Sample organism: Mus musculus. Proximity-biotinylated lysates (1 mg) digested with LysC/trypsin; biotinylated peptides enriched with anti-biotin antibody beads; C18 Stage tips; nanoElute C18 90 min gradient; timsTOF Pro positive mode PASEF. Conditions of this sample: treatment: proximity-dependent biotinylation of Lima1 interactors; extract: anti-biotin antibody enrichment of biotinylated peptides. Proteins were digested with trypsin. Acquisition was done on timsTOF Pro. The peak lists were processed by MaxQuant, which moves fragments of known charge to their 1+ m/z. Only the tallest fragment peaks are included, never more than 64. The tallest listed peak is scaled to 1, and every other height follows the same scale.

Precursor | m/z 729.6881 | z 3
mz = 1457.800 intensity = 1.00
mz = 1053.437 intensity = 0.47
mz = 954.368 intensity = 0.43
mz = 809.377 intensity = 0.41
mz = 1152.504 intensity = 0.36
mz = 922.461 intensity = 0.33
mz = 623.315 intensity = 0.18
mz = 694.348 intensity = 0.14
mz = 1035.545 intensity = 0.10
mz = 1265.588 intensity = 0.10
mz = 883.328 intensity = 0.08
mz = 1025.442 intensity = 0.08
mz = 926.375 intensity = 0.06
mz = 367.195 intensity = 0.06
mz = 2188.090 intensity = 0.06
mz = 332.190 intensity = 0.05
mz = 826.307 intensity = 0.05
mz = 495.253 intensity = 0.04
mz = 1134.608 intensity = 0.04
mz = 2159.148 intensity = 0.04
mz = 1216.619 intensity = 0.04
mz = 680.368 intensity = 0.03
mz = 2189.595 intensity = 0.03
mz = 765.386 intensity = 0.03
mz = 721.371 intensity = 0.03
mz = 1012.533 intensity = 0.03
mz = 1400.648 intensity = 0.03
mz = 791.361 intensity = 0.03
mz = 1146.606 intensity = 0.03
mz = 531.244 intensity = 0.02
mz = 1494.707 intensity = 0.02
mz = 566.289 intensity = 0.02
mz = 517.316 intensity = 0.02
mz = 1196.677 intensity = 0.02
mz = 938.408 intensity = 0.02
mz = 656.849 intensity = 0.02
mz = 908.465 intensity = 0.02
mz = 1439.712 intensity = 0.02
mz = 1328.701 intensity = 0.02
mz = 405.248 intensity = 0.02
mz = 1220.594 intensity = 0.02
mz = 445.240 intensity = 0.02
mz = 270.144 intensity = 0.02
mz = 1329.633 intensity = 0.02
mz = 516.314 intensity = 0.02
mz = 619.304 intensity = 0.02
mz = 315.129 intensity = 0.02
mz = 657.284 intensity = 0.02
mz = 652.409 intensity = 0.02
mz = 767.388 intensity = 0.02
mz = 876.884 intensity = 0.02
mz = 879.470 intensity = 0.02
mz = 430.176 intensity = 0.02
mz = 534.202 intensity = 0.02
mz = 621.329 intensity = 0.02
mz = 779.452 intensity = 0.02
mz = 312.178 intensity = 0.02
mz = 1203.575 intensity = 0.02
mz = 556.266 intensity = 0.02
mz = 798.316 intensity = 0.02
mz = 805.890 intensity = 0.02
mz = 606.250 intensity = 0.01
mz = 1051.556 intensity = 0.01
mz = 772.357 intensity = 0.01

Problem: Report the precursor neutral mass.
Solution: Multiplying (m/z − 1.00728) by 3 gives a neutral mass of 2186.042 Da.

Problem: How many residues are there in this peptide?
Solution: Its length is 21 residues.

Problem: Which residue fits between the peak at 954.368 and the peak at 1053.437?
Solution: gap=99.069; residue=valine (V); residue mass=99.068

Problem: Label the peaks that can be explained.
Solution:
ion	m/z
y(3)	367.195
y(4)	495.253
y(5)	566.289
y(6)	623.315
y(7)	694.348
y(8)	809.377
y(9)	922.461
y(10)	1035.545
y(11)	1134.608
b(5)	534.202
b(7)	826.307
b(8)	883.328
b(9)	954.368
b(10)	1053.437
b(11)	1152.504
b(12)	1265.588
y(8)-H2O	791.361
a(7)	798.316
a(9)	926.375
a(10)	1025.442
int DAGA	315.129

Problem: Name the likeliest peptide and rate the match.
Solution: DGSHHYEGAVVILDAGAQYGK
Confidence: confident, 99%
Competing matches: none

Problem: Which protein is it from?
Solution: GMP synthase [glutamine-hydrolyzing] (Gmps, Q3THK7), residues 19 to 39.

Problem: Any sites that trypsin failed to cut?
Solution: It has none.

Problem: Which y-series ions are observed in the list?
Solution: y3, y4, y5, y6, y7, y8, y9, y10 and y11.